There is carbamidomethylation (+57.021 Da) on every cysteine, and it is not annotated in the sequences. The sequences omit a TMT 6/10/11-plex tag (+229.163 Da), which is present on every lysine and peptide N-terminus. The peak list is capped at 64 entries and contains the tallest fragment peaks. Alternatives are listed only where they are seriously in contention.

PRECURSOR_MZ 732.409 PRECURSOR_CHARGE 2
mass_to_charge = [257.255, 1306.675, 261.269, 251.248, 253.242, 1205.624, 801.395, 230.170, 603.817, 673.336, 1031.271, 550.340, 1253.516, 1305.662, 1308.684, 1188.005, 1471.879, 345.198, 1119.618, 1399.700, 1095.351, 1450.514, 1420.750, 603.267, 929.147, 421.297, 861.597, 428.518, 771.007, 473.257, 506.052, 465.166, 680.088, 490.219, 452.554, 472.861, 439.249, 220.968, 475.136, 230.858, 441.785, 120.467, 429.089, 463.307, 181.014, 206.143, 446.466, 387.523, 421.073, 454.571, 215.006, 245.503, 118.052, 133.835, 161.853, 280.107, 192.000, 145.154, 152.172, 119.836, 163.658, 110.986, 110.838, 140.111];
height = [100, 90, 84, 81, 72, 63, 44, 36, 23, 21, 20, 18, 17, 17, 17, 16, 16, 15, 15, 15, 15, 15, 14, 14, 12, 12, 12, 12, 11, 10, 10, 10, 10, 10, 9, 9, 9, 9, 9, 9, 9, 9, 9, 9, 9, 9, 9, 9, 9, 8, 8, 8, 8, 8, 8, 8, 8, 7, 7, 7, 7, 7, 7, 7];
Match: DQAEQISSK - strong, 90%
PTMs: only the fixed ones; Elemental formula: C56[13C]8H108N14[15N]2O22; Matched intensity: 14%; Cleavages seen: 6 of 8; Protein's organism: Mytilus galloprovincialis; Neutral mass: 1462.803 Da; Residues whose order the peaks leave open: A3-E4, S8-K9
What each peak is: 463.31 y2, 550.34 y3, 1119.62 y8, 345.20 b1, 473.26 b2, 673.34 b4, 801.40 b5, 230.17 cleaved tag

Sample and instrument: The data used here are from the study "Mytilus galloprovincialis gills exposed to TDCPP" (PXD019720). The sample derives from Mytilus galloprovincialis. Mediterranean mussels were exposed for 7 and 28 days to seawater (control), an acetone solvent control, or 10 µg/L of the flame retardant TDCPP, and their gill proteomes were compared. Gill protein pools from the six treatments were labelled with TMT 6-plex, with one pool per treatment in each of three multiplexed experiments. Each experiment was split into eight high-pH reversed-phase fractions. Recorded for this sample: run type: fraction series; material: gills; mixed conditions: control, solvent control (acetone) and TDCPP 10 µg/L at 7 and 28 days; extract: high pH reversed-phase peptide fraction; fraction: fraction 2. Cleavage enzyme: trypsin. The instrument used was LTQ Orbitrap Elite.